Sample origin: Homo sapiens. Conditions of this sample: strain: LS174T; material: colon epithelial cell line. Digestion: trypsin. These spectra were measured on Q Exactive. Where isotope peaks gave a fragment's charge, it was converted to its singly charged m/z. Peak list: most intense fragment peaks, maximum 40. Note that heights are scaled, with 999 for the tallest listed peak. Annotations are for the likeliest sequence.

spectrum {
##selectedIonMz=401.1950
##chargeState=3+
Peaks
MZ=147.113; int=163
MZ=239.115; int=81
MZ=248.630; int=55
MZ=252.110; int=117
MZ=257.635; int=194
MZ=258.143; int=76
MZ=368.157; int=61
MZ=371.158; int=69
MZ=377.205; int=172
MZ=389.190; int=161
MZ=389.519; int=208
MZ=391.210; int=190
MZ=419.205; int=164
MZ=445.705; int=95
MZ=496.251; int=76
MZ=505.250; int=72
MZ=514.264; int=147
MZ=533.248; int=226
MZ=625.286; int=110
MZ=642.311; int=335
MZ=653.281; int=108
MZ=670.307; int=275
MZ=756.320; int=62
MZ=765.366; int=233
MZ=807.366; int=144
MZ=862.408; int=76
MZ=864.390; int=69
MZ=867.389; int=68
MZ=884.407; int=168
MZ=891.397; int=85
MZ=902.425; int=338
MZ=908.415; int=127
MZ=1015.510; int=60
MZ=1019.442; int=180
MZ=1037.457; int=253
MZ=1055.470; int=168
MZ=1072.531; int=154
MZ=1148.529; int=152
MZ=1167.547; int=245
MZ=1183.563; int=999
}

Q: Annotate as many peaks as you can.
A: 147.113 y1 +K, 377.205 y3 +TE, 514.264 y4 +H, 257.635 y4²⁺, 765.366 y6 +NH, 902.425 y7 +H, 1015.510 y8 +L, 1072.531 y9 +G, 1055.470 b9, 258.143 y2-H2O, 496.251 y4-H2O, 248.630 y4-H2O²⁺, 884.407 y7-H2O, 419.205 b4-H2O, 533.248 b5-H2O, 670.307 b6-H2O, 807.366 b7-H2O, 908.415 b8-H2O, 1037.457 b9-H2O, 239.115 internal HT, 252.110 internal HN, 368.157 internal HTE

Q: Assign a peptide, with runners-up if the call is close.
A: EGLHNHHTEK
P(correct): 0.99

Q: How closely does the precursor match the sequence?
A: The computed m/z is 401.1951; the error is therefore -0.3 ppm.

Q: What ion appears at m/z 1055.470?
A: m/z 1055.470 is assigned as b9, that is, the first 9 residues (EGLHNHHTE), charge 1+.